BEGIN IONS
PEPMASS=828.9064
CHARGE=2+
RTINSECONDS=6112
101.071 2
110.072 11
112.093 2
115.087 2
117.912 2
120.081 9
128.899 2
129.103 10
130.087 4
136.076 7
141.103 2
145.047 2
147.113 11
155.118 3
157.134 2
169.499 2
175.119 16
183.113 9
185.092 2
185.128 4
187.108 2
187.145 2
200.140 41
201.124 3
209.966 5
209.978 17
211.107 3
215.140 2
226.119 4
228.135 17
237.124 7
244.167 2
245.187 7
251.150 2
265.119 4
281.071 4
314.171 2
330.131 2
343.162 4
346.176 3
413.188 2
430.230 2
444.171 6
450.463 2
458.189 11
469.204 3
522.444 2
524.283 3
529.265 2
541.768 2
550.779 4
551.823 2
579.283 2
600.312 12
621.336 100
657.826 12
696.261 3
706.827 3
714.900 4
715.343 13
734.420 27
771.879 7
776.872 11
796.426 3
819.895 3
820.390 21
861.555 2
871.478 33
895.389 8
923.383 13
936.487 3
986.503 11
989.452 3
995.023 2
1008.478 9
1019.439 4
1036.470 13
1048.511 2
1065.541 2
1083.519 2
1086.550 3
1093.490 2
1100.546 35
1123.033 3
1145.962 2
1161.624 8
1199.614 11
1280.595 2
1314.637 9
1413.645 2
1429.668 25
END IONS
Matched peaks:
- 175.12: y1
- 524.28: y4
- 621.34: y5
- 734.42: y6
- 871.48: y7
- 986.50: y8
- 1100.55: y9
- 550.78: y9++
- 1199.61: y10
- 600.31: y10++
- 1314.64: y11
- 657.83: y11++
- 1429.67: y12
- 715.34: y12++
- 771.88: y13++
- 228.14: b2
- 343.16: b3
- 458.19: b4
- 923.38: b8
- 1036.47: b9
- 1083.52: y9-NH3
- 541.77: y9-H2O++
- 706.83: y12-NH3++
- 211.11: b2-NH3
- 1019.44: b9-NH3
- 200.14: a2
- 895.39: a8
- 1008.48: a9
- 819.90: prec-H2O++
- 820.39: prec-NH3++
- 251.15: int HL
- 330.13: int DDV
- 346.18: int PTF
- 444.17: int DDVN
- 110.07: immonium H
- 120.08: immonium F
Best hit: NIDDVNDHLPTFTR
Confidence in the match: confident
Monoisotopic mass: 1655.7903 Da; Error: +4.8 ppm; Matched intensity: 72%; Bond coverage: 11 of 13; Protein match: Desmocollin-2 (DSC2, Q02487); Observed mass: 1655.798 Da; Stretches of unproven order: T11-T13

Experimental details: The analysed material came from Homo sapiens. Conditions of this sample: material: stimulated saliva; extract: LysC and trypsin digest; method: nano-LC C18 reversed phase, Q Exactive HF, top12 DDA HCD. The technique used to fragment the peptides was HCD.